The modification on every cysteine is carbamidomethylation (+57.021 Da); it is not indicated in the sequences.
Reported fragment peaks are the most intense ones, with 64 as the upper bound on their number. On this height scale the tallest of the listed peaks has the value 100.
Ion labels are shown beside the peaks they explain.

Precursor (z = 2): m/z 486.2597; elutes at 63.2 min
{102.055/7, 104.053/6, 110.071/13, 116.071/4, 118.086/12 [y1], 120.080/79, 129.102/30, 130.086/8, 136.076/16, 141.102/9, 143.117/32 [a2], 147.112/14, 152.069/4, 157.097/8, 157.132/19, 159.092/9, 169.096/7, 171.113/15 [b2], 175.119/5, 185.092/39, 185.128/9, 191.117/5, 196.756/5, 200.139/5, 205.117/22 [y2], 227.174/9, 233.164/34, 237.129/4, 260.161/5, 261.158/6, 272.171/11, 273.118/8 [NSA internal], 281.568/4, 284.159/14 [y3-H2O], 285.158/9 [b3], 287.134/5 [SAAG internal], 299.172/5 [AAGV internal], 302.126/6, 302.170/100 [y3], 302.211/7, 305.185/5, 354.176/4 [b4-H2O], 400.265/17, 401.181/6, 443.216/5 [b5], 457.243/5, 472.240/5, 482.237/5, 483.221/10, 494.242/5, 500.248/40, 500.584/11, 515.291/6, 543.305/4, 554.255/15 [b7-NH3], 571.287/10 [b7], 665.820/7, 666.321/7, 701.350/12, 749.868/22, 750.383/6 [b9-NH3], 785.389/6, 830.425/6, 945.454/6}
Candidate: AVNSAAGVPSV
Match probability: 99%
Chemical formula: C41H70N12O15
Intensity explained: 31%
Cleavages seen: 7 of 10
Observed mass: 970.505 Da

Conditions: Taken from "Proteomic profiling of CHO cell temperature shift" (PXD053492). The specimen is from Cricetulus griseus. Sample conditions: strain: CHO-K1 (monoclonal antibody producing); material: cells; medium: SFM-II; treatment: temperature shift to 31 °C. The sample was digested using trypsin. Acquisition: HCD on Orbitrap Eclipse.